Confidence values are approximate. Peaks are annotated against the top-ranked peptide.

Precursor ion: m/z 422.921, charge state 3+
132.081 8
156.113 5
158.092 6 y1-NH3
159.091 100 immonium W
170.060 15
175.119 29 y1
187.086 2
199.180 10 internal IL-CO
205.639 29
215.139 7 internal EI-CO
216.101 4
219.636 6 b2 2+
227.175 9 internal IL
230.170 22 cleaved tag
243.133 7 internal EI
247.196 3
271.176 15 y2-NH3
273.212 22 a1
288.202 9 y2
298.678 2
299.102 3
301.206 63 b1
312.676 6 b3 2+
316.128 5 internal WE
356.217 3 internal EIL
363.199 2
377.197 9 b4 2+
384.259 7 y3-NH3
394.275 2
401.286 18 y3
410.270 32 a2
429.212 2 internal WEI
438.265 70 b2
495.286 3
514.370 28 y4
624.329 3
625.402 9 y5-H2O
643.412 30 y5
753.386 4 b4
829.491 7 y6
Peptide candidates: {"(+229.16)-AHWEILLR": 0.99}
Elemental formula: C57[13C]4H96N15[15N]O13
Share of listed intensity explained: 87%
Bonds covered: 7 of 7
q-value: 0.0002
Protein: Nitrilase and fragile histidine triad fusion protein NitFhit (NitFhit, O76464)
Protein positions: 216-223
Organism: Drosophila melanogaster
Measured neutral mass: 1265.741 Da
Residues whose order the peaks leave open: none

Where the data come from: Organism of origin: Drosophila melanogaster. The sample: run type: fraction series; strain: w1118; material: thorax (skeletal muscle), male; mixed conditions: age 1 week and 8 weeks; fraction: 5. Digestion: trypsin. For these measurements the instrument was Orbitrap Fusion and fragmentation was done by HCD.